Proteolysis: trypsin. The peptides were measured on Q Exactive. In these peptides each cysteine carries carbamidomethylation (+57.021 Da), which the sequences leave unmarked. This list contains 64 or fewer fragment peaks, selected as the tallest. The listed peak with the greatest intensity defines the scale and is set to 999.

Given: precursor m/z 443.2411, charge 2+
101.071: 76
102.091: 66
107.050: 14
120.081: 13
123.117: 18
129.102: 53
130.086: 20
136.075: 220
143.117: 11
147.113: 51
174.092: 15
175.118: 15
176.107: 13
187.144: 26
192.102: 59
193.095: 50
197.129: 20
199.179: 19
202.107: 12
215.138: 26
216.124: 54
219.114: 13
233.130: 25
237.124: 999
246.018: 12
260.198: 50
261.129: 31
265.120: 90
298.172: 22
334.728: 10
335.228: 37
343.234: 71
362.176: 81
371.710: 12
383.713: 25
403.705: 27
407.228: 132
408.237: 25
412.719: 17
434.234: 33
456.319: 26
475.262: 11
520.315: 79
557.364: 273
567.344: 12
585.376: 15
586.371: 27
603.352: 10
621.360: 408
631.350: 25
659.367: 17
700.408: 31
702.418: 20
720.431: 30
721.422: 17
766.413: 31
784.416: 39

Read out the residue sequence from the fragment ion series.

Precursor at m/z 443.2411 and 2+, hence neutral mass 884.468 Da.

y ions read from the C-terminal end; the starting point is water plus a proton (19.018):
y1 147.113: +128.095 = K
y2 260.198: +113.085 = L/I
y3 407.228: +147.030 = M(+15.99)
y4 520.315: +113.087 = L/I
y5 621.360: +101.045 = T
y6 784.416: +163.056 = Y
Difference between MH+ and the last y ion: 101.06 = T

The assignment is TYTIM[Oxidation]LK, and calculation gives its mass as 884.468 Da. The mass differences alone cannot distinguish L from I.

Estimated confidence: 99%
Fragment ions: 129.102 -> y1-18, 130.086 -> y1-17, 136.075 -> imm. Y, 147.113 -> y1, 187.144 -> int. TI-28, 197.129 -> int. TI-18, 215.138 -> int. TI, 233.130 -> int. IM[Oxidation]-28, 237.124 -> a2, 260.198 -> y2, 261.129 -> int. IM[Oxidation], 265.120 -> b2, 343.234 -> y3-64, 362.176 -> int. TIM[Oxidation], 383.713 -> y6-18^2, 407.228 -> y3, 434.234 -> precursor-18^2, 456.319 -> y4-64, 520.315 -> y4, 557.364 -> y5-64, 603.352 -> y5-18, 621.360 -> y5, 720.431 -> y6-64, 766.413 -> y6-18, 784.416 -> y6